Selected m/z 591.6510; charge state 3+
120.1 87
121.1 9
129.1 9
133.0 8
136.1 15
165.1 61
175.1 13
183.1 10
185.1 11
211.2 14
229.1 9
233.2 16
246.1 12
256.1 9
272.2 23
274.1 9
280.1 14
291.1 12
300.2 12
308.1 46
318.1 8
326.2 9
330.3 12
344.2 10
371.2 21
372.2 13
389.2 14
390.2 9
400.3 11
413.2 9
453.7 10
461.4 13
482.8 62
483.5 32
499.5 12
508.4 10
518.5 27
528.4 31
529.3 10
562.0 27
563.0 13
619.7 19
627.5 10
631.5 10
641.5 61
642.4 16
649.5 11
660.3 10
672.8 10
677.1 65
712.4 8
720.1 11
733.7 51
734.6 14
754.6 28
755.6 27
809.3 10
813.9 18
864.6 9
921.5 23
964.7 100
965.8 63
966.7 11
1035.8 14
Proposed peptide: FC(cam)LDDSAPLILQKPR
Probability: 0.99
Chemical formula: C79H129N21O23S
Share of listed intensity explained: 58%
Bond coverage: 13 of 14
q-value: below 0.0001
Source protein: Uncharacterized protein (TGME49_217688, S8FZU9)
Location: 555-569
Organism: Toxoplasma gondii
Neutral mass: 1771.931 Da
Residues whose order the peaks leave open: F1-C2
What each peak is:
  120.1 imm. F
  175.1 y1
  272.2 y2
  280.1 a2
  308.1 b2
  400.3 y3
  453.7 b8^2+
  482.8 y8^2+
  518.5 y9^2+
  528.4 y4
  529.3 y4 M+1
  562.0 y10^2+
  619.7 y11^2+
  641.5 y5
  642.4 y5 M+1
  677.1 y12^2+
  733.7 y13^2+
  754.6 y6
  809.3 b7
  964.7 y8
  965.8 y8 M+1
  1035.8 y9

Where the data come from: The origin of the sample is Toxoplasma gondii. Digestion was done with trypsin. The measurements were made on Orbitrap Eclipse. Fragment tolerance: 0.5 m/z.